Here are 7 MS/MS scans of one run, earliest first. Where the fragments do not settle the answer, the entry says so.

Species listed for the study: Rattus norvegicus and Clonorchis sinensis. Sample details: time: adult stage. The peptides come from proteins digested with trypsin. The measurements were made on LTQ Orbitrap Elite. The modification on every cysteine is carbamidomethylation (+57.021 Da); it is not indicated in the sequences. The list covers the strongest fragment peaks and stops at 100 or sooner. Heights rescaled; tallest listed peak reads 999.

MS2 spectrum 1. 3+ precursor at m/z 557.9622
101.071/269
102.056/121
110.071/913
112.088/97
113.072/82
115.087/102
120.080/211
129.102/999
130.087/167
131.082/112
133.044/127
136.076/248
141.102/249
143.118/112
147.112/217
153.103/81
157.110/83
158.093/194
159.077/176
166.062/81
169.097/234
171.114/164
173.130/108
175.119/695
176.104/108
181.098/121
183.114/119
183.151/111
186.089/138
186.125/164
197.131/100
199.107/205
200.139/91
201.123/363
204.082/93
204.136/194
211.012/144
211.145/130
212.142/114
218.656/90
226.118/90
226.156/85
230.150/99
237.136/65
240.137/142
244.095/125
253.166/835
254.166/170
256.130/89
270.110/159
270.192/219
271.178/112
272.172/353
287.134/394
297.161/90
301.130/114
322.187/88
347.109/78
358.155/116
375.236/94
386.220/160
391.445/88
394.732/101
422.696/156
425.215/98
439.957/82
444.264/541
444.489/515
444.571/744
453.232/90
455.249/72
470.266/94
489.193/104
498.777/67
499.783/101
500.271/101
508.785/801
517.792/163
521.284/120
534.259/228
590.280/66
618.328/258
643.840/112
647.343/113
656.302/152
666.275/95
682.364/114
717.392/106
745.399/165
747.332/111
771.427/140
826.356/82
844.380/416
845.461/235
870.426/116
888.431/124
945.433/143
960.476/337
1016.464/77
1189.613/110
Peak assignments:
175.119,y1 +R
375.236,y3 +IS
618.328,y5 +NE
717.392,y6 +V
845.461,y7 +Q
960.476,y8 +D
1189.613,y10 +TK
643.840,y11++ +P
159.077,b2 +TG
287.134,b3 +Q
157.110,y1-H2O
158.093,y1-NH3
270.110,b3-NH3
131.082,a2
101.071,imm(Q)
102.056,imm(E)
112.088,imm(R-NH3)
First choice: TGQVPTKDQVNEISR (0.99)
Formula: C69H118N22O26 | Taxon: Clonorchis sinensis | Measured neutral mass: 1670.865 Da | Peptide ends: one end was not made by the enzyme

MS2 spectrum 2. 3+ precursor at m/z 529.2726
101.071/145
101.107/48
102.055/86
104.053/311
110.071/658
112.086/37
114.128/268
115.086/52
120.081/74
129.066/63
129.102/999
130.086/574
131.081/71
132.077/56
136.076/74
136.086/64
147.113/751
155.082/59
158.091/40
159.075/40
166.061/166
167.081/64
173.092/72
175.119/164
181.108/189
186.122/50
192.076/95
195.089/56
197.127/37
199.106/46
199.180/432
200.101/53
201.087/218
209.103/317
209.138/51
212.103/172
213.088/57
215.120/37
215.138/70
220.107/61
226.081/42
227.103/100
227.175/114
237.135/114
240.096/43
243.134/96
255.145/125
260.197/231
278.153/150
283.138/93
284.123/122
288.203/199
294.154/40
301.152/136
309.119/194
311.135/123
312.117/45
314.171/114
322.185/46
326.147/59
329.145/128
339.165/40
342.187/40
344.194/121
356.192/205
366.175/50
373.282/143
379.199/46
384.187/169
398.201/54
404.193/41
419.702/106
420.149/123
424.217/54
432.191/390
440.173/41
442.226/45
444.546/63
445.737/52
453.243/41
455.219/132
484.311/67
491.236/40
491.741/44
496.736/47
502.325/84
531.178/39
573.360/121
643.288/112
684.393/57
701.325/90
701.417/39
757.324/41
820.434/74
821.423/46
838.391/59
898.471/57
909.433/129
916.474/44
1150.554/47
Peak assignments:
147.113,y1 +K
260.197,y2 +L
373.282,y3 +L
502.325,y4 +E
573.360,y5 +A
701.417,y6 +Q
186.122,b2 +KG
301.152,b3 +D
432.191,b4 +M
643.288,b6 +PN
757.324,b7 +N
129.102,y1-H2O
130.086,y1-NH3
484.311,y4-H2O
684.393,y6-NH3
283.138,b3-H2O
284.123,b3-NH3
101.107,a1
404.193,a4
311.135,QAE-H2O internal
314.171,AEL internal
326.147,PNN internal
329.145,QAE internal
442.226,QAEL internal
101.071,imm(Q)
102.055,imm(E)
104.053,imm(M)
First choice: KGDMPNNQQAELLK (0.99)
Formula: C66H112N20O23S | Taxon: Clonorchis sinensis | Measured neutral mass: 1584.796 Da | Peptide ends: one end was not made by the enzyme

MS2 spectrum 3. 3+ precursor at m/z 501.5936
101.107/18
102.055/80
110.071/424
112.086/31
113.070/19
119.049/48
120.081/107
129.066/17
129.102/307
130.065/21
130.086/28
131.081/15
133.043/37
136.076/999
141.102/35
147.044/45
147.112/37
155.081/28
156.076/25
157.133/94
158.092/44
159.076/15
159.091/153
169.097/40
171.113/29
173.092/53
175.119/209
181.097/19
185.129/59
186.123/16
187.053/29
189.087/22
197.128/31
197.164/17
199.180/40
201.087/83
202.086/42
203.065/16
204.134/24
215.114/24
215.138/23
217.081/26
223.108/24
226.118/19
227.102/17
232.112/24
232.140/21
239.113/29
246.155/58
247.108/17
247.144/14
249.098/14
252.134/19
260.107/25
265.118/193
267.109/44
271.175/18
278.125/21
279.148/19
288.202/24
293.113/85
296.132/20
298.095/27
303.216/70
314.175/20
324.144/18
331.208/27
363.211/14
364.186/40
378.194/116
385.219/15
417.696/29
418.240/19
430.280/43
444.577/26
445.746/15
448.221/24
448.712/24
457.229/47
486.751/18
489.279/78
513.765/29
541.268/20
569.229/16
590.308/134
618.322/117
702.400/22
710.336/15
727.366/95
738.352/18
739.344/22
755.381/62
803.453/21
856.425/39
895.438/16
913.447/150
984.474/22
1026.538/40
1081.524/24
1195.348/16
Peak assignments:
175.119,y1 +R
232.140,y2 +G
331.208,y3 +V
430.280,y4 +V
590.308,y5 +C
727.366,y6 +H
364.186,y6++
913.447,y7 +W
457.229,y7++
984.474,y8 +A
1081.524,y9 +P
541.268,y9++
158.092,y1-NH3
215.114,y2-NH3
710.336,y6-NH3
448.712,y7-NH3++
101.107,a1
141.102,PA-CO internal
169.097,PA internal
227.102,EP internal
232.112,CV-CO internal
260.107,CV internal
265.118,YE-CO internal
293.113,YE internal
298.095,HC internal
324.144,WH internal
102.055,imm(E)
110.071,imm(H)
112.086,imm(R-NH3)
133.043,imm(C(cam))
136.076,imm(Y)
159.091,imm(W)
First choice: KYEPAWHCVVGR via the M+1 peak (0.99)
Formula: C68H100N20O17S | Measured neutral mass: 1501.759 Da (M+1 peak)

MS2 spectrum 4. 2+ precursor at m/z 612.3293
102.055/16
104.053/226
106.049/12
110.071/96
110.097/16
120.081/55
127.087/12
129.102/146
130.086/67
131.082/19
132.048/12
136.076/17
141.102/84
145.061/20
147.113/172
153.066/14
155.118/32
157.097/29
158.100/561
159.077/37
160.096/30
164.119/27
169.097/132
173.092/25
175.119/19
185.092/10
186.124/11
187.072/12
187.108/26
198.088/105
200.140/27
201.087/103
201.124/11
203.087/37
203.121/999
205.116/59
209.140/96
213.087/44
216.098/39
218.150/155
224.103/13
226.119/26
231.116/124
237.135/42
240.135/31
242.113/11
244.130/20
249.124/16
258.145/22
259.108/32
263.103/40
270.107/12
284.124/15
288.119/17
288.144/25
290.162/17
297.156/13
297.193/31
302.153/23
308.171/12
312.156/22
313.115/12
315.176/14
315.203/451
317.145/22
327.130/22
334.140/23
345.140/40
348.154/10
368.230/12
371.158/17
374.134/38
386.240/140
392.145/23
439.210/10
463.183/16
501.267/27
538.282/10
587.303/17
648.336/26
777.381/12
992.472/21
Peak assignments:
147.113,y1 +K
587.303,y5
237.135,b2 +HV
308.171,b3 +A
439.210,b4 +M
538.282,b5 +V
129.102,y1-H2O
130.086,y1-NH3
258.145,y2-H2O
290.162,b3-H2O
209.140,a2
102.055,imm(E)
104.053,imm(M)
110.071,imm(H)
First choice: HVAMVVPDVEK (0.65)
Measured neutral mass: 1222.644 Da

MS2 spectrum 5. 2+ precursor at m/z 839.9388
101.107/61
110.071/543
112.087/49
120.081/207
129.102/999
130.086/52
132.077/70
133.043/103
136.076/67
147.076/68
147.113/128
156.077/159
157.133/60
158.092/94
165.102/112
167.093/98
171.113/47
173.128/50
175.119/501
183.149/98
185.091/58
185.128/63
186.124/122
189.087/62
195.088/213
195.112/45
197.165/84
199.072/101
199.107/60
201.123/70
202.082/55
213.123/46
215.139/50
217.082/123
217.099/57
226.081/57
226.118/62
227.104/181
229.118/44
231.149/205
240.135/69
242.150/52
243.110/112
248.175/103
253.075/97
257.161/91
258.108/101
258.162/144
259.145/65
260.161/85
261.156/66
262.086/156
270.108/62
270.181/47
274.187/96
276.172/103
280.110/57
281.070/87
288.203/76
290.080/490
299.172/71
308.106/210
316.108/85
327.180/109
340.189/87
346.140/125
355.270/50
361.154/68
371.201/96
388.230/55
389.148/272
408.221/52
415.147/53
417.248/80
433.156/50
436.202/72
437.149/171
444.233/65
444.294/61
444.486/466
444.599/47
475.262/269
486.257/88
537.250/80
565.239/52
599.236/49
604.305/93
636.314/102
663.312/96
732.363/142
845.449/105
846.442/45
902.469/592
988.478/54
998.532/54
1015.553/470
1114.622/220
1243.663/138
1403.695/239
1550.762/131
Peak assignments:
175.119,y1 +R
274.187,y2 +V
388.230,y3 +N
475.262,y4 +S
604.305,y5 +E
732.363,y6 +Q
845.449,y7 +L
902.469,y8 +G
1015.553,y9 +L
1114.622,y10 +V
1243.663,y11 +E
1403.695,y12 +C
1550.762,y13 +F
276.172,b2 +KF
436.202,b3 +C
565.239,b4 +E
158.092,y1-NH3
257.161,y2-NH3
371.201,y3-NH3
998.532,y9-NH3
258.162,b2-H2O
259.145,b2-NH3
101.107,a1
248.175,a2
537.250,a4
270.181,VLG internal
299.172,GLQ internal
389.148,CEV internal
437.149,FCE internal
112.087,imm(R-NH3)
120.081,imm(F)
133.043,imm(C(cam))
First choice: KFCEVLGLQESNVR (0.99)
Formula: C72H119N21O23S | Taxon: Clonorchis sinensis | Measured neutral mass: 1677.863 Da | Peptide ends: one end was not made by the enzyme

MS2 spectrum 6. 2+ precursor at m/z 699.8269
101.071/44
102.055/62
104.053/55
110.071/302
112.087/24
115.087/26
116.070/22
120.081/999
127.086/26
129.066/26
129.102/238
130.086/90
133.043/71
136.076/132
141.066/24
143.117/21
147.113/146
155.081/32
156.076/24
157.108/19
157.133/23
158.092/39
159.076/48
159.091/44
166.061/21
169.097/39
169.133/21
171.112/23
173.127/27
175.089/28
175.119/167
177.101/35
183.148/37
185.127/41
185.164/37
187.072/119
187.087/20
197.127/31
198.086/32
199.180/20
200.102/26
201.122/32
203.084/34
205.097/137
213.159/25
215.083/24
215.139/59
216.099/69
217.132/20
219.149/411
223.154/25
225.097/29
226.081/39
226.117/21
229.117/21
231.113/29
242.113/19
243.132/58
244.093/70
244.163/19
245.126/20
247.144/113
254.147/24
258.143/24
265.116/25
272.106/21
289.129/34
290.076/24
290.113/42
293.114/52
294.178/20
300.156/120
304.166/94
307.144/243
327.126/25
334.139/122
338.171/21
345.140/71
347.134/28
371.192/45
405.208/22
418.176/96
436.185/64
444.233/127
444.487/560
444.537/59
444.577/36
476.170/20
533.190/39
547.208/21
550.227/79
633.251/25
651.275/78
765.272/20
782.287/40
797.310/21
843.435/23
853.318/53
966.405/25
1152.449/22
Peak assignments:
147.113,y1 +K
307.144,y2 +C
436.185,y3 +E
550.227,y4 +N
651.275,y5 +T
247.144,b2 +VF
304.166,b3 +G
129.102,y1-H2O
130.086,y1-NH3
290.113,y2-NH3
418.176,y3-H2O
219.149,a2
300.156,GEL internal
334.139,FGE internal
345.140,TNE internal
371.192,GELA internal
102.055,imm(E)
104.053,imm(M)
120.081,imm(F)
133.043,imm(C(cam))
First choice: VFGELAMTNECK (0.99)
Formula: C59H95N15O20S2 | Measured neutral mass: 1397.639 Da

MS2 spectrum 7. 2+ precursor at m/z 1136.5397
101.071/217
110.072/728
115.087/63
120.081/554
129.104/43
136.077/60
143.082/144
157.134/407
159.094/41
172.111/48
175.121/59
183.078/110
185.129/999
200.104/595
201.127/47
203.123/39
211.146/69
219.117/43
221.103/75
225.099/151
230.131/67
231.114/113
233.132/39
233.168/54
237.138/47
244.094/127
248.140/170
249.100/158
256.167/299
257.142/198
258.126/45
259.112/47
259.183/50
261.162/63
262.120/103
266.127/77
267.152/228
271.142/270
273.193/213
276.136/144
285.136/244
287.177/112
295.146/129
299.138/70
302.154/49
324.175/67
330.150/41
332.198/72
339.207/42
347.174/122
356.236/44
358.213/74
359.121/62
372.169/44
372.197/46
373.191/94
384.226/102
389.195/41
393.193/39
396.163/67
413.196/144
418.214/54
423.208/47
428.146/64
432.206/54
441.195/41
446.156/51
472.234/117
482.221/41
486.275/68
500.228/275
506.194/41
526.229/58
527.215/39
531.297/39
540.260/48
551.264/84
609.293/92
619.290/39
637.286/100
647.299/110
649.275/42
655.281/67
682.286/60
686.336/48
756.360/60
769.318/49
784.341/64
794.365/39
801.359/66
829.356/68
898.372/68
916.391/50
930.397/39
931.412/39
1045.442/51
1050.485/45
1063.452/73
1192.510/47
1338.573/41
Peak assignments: none made
First choice: no reliable match
Measured neutral mass: 2271.065 Da